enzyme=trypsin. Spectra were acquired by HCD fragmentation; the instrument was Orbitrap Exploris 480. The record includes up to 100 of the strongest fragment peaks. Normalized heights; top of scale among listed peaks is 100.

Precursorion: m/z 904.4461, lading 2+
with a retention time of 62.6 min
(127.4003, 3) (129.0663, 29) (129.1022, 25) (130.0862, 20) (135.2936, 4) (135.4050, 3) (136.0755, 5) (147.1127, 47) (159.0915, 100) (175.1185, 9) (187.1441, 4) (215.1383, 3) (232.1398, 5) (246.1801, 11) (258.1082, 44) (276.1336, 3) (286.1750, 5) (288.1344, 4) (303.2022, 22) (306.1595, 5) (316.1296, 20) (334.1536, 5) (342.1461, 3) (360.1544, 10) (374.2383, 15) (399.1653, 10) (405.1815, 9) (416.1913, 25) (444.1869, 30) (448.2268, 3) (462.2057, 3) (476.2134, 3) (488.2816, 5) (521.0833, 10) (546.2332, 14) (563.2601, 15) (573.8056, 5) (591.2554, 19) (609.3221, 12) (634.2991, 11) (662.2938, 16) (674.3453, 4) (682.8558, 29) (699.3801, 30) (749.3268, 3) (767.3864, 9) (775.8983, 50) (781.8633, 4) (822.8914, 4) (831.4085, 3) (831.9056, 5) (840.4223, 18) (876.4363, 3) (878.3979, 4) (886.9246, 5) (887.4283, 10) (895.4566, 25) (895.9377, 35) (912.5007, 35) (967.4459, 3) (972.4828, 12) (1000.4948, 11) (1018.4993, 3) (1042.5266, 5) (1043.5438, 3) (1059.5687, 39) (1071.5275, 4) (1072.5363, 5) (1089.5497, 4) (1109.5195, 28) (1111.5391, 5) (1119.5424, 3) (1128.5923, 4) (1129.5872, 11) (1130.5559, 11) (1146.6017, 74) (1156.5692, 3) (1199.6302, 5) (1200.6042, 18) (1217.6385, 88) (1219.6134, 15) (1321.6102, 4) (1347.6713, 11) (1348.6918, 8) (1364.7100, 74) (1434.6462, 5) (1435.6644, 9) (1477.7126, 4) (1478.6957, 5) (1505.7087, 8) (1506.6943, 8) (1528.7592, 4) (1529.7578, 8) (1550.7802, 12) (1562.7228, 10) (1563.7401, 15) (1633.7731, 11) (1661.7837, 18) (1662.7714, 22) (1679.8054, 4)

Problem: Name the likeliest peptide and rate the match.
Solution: GAEWFASFGRPNNAGVK
Confidence: 99%

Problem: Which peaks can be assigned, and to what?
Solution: y1 = 147.1127, y2 = 246.1801, y3 = 303.2022, y4 = 374.2383, y5 = 488.2816, y7 = 699.3801, y9 = 912.5007, y10 = 1059.5687, y11 = 1146.6017, y11 2+ = 573.8056, y12 = 1217.6385, y12 2+ = 609.3221, y13 = 1364.7100, y13 2+ = 682.8558, y14 = 1550.7802, y14 2+ = 775.8983, y15 2+ = 840.4223, b2 = 129.0663, b3 = 258.1082, b4 = 444.1869, b5 = 591.2554, b6 = 662.2938, b7 = 749.3268, b10 = 1109.5195, b13 = 1434.6462, b14 = 1505.7087, b15 = 1562.7228, b15 2+ = 781.8633, b16 = 1661.7837, y1-H2O = 129.1022, y1-NH3 = 130.0862, y3-NH3 = 286.1750, y11-H2O = 1128.5923, y11-NH3 = 1129.5872, y12-H2O = 1199.6302, y12-NH3 = 1200.6042, y13-NH3 = 1347.6713, y13-NH3 2+ = 674.3453, y14-NH3 2+ = 767.3864, y15-NH3 2+ = 831.9056, b16-NH3 2+ = 822.8914, a4 = 416.1913, a5 = 563.2601, a6 = 634.2991, p-NH3 2+ = 895.9377, internal EW-CO = 288.1344, internal WF-CO = 306.1595, internal EW = 316.1296, internal WF = 334.1536, internal SFGR = 448.2268, imm. W = 159.0915